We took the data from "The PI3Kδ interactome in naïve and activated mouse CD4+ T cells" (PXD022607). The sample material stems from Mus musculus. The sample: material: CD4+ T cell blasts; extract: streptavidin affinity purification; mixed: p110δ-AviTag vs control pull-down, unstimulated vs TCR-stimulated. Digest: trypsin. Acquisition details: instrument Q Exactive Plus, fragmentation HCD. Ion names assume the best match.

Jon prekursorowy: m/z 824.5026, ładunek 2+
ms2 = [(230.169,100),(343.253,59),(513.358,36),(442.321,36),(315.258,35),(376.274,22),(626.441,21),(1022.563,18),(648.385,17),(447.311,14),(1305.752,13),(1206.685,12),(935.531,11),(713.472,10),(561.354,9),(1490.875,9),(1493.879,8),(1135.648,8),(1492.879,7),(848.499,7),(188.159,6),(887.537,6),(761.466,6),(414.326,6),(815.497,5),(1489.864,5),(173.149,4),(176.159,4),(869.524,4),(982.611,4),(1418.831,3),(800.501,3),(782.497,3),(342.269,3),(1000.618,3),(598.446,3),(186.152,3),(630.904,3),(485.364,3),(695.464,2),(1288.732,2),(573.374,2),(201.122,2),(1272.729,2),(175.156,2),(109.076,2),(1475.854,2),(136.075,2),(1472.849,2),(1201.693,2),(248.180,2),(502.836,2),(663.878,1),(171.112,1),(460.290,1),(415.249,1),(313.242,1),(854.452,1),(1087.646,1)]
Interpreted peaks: y1 +K[TMT6plex] at 376.27, y2 +A at 447.31, y3 +N at 561.35, y4 +S at 648.39, y5 +L at 761.47, y6 +S at 848.50, y7 +S at 935.53, y8 +S at 1022.56, y9 +L at 1135.65, y10 +A at 1206.69, y11 +V at 1305.75, b1 +[TMT6plex]-I at 343.25, b2 +V at 442.32, b3 +A at 513.36, b4 +L at 626.44, b5 +S at 713.47, b6 +S at 800.50, b7 +S at 887.54, b8 +L at 1000.62, b9 +S at 1087.65, b10 +N at 1201.69, b11 +A at 1272.73, y11-NH3 at 1288.73, b5-H2O at 695.46, b6-H2O at 782.50, b7-H2O at 869.52, b8-H2O at 982.61, a1 at 315.26, a2 at 414.33, a3 at 485.36, a4 at 598.45, parent-H2O^2 at 815.50, int VA at 171.11, int LS at 201.12, tag ion at 230.17
Possible sequences:
- [TMT6plex]-IVALSSSLSNAK[TMT6plex] | 99%
PTMs: a TMT 6/10/11-plex tag on the N-terminus and a TMT 6/10/11-plex tag on K12
Calculated mass: 1646.9973 Da
Error: -4.0 ppm
Backbone bonds with an ion: 11 of 11
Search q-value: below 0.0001
Organism: Mus musculus
Observed mass: 1646.991 Da
Order taken from the database: none